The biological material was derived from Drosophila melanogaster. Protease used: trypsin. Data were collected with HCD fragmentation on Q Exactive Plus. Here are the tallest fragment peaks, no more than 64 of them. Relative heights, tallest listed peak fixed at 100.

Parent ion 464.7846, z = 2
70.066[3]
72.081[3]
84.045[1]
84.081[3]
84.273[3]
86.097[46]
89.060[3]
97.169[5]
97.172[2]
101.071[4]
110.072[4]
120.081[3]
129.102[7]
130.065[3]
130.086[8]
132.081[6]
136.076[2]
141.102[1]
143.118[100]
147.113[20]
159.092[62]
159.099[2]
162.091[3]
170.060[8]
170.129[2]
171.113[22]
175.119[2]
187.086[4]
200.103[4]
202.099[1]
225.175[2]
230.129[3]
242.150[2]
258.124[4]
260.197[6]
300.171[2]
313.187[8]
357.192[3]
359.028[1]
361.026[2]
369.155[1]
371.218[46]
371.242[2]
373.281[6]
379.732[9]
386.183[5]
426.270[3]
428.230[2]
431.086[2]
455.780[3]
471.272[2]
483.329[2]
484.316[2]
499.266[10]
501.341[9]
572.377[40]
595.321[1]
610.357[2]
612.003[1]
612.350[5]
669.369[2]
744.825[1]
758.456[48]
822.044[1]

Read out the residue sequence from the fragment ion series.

The uncharged mass of the precursor at m/z 464.7846 (2+) is 927.555 Da.

Start at 19.018 (water plus a proton) and follow the y series from the C-terminus:
y1 147.113: +128.095 = K
y2 260.197: +113.084 = L/I
y3 373.281: +113.084 = L/I
y4 501.341: +128.060 = Q
y5 572.377: +71.036 = A
y6 758.456: +186.079 = W
Remaining mass between the last y ion and MH+: 170.11 = possibly A + V, or G + L/I

From the N-terminus, the b series, with one proton (1.007) as its origin:
b2 171.113: +170.106 = possibly A + V, or G + L/I
b3 357.192: +186.079 = W
b4 428.230: +71.038 = A
b6 669.369: +241.139 = possibly L/I + Q
Final b -> MH+ less water: 241.18 = possibly K + L/I

So far the sequence reads (170.106 Da)WAQLLK, with masses in place of the unread parts. Any L could be I.

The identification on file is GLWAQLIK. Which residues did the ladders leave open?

GL accounts for the 170.106 gap (calc. 170.106).
Total: 927.554 Da calculated, 927.555 Da from the precursor.

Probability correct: 0.99
Interpreted peaks: 84.05 Q-17 immonium, 84.08 K-17 immonium, 86.10 L/I immonium, 101.07 Q immonium, 129.10 y1-18, 130.09 y1-17, 143.12 a2, 147.11 y1, 159.09 W immonium, 171.11 b2, 200.10 int AQ, 230.13 int WA-28, 242.15 int QL, 258.12 int WA, 260.20 y2, 300.17 int LW, 313.19 int AQL, 357.19 b3, 371.22 y6-17^2+, 373.28 y3, 379.73 y6^2+, 386.18 int WAQ, 426.27 int AQLI, 428.23 b4, 455.78 precursor-18^2+, 483.33 y4-18, 484.32 y4-17, 499.27 int LWAQ, 501.34 y4, 572.38 y5, 669.37 b6, 758.46 y6